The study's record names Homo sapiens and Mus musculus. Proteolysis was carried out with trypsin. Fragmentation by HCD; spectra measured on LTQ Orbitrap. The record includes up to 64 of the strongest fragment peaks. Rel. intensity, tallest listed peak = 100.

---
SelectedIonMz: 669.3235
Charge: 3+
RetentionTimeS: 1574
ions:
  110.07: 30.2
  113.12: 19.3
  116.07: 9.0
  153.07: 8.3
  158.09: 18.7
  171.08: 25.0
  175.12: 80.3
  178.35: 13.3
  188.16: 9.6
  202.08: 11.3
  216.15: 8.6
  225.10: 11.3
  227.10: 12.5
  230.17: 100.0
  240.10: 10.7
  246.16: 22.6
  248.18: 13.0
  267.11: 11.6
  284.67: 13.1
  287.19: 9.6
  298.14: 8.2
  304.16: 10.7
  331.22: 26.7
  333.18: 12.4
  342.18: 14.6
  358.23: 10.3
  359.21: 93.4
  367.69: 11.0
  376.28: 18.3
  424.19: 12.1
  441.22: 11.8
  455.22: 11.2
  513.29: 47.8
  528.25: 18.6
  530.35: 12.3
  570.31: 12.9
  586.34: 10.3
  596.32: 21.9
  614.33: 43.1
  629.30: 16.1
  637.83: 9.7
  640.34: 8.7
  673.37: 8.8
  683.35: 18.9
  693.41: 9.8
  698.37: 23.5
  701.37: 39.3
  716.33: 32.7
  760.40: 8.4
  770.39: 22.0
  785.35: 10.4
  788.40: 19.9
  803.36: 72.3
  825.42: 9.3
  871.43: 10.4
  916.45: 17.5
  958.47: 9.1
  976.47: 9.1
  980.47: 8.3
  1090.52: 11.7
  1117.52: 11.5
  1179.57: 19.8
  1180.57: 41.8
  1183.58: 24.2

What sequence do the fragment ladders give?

At charge 3+, a precursor m/z of 669.3235 gives a neutral mass of 2004.949 Da.

Starting from water plus a proton (19.018), the y series reads from the C-terminus:
y1 175.12: +156.10 = R
y2 304.16: +129.04 = E
y3 441.22: +137.06 = H
y4 528.25: +87.03 = S
y5 629.30: +101.05 = T
y6 716.33: +87.03 = S
y7 803.36: +87.03 = S
y8 916.45: +113.09 = L/I
y10 1117.52: +201.07 = possibly N + S (order not shown)
From the end of the y ladder to the whole peptide (MH+): 888.44 = a gap, left open

Take a proton (1.007) as the start and read the b series from the N-terminus:
b1 359.21: +358.20 = E with the terminal +229.16
b3 513.29: +154.08 = possibly G + P (order not shown)
b4 614.33: +101.04 = T
b5 701.37: +87.04 = S
b6 788.40: +87.03 = S
b8 976.47: +188.07 = possibly G + M, or S + T (order not shown)
b9 1090.52: +114.05 = N

Joining the ladders at b 788.40 and y 1117.52: 101.04 = T
Joining the ladders at b 976.47 and y 1117.52: 87.03 = S

These singly charged ions give only part of the sequence: [+229.1629]-E{154.08}TSSTSNLSSTSHER. L = Leu or Ile.

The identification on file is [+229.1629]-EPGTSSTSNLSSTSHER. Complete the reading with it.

The gap of 154.08 is PG, calculated 154.074.
Its calculated mass is 2004.955 Da, and the precursor gives 2004.949.

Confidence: 99%
Labelled peaks:
m/z 175.12: y1 +R
m/z 304.16: y2 +E
m/z 441.22: y3 +H
m/z 528.25: y4 +S
m/z 629.30: y5 +T
m/z 716.33: y6 +S
m/z 803.36: y7 +S
m/z 916.45: y8 +L
m/z 1117.52: y10 +SN
m/z 359.21: b1 +[+229.1629]-E
m/z 513.29: b3 +PG
m/z 614.33: b4 +T
m/z 701.37: b5 +S
m/z 788.40: b6 +S
m/z 976.47: b8 +TS
m/z 1090.52: b9 +N
m/z 158.09: y1-NH3
m/z 424.19: y3-NH3
m/z 785.35: y7-H2O
m/z 596.32: b4-H2O
m/z 683.35: b5-H2O
m/z 770.39: b6-H2O
m/z 871.43: b7-H2O
m/z 958.47: b8-H2O
m/z 331.22: a1
m/z 586.34: a4
m/z 673.37: a5
m/z 760.40: a6
m/z 202.08: internal SN
m/z 225.10: internal SH
m/z 267.11: internal HE
m/z 110.07: H immonium
m/z 230.17: tag ion